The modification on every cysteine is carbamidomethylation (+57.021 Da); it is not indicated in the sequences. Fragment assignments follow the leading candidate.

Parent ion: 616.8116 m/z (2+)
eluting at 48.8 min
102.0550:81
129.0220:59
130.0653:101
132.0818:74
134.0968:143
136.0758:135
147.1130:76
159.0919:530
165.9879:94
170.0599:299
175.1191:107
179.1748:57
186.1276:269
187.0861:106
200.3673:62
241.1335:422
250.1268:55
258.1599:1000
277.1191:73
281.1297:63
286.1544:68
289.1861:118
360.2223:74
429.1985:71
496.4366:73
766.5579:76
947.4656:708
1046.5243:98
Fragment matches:
m/z 147.1130: y1 +K
m/z 289.1861: y3 +AA
m/z 360.2223: y4 +A
m/z 947.4656: y9
m/z 1046.5243: y10 +V
m/z 286.1544: b2 +WV
m/z 258.1599: a2
m/z 429.1985: internal-DELA
m/z 102.0550: imm E
m/z 159.0919: imm W
Suggested sequence: WVTEDELAAAK
How sure: 0.99
Elemental formula: C55H85N13O19; Intensity explained: 55%; Organism: Bacillus amyloliquefaciens; Measured neutral mass: 1231.609 Da; Order not shown by the fragments: T3-L7

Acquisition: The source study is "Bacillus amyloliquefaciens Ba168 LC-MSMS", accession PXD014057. Organism: Bacillus amyloliquefaciens. Sample details: strain: Ba168 (CGMCC 6462); material: culture supernatant proteins; medium: inorganic nitrogen medium (glucose, ammonium sulfate); time: 72 h; extract: ammonium sulfate precipitate, tryptic digest. Proteins were proteolysed with trypsin. Data were collected on Q Exactive.